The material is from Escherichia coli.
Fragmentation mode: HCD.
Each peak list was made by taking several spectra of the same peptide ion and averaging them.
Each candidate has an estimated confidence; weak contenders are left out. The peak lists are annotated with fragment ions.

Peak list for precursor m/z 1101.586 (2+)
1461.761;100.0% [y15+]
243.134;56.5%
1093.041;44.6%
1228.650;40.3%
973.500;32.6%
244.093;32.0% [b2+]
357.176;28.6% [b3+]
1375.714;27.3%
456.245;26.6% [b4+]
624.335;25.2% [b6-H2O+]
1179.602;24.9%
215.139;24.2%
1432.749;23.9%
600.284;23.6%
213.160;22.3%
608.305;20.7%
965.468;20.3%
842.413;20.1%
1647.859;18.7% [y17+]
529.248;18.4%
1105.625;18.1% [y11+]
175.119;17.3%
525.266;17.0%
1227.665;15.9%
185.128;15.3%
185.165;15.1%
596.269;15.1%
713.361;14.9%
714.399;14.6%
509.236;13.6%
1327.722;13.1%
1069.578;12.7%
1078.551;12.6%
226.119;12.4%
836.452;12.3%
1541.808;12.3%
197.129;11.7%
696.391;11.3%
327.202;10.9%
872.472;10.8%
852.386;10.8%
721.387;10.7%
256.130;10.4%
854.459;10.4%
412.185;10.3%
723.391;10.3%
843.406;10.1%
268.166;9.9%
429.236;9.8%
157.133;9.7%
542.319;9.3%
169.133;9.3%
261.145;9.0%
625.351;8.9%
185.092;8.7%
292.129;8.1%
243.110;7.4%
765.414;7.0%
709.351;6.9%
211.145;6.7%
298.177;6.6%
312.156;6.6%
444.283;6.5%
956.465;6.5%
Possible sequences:
* N(+0.98)QLVVSVPSGN(+0.98)FGDLTAGLLAK	fairly high, 90%
Theoretical neutral mass: 2201.1580 Da
Cleavages seen: 6 of 21
Taxon: Escherichia coli
Order not shown by the fragments: N1-Q2, S6-V7, P8-N11, F12-K22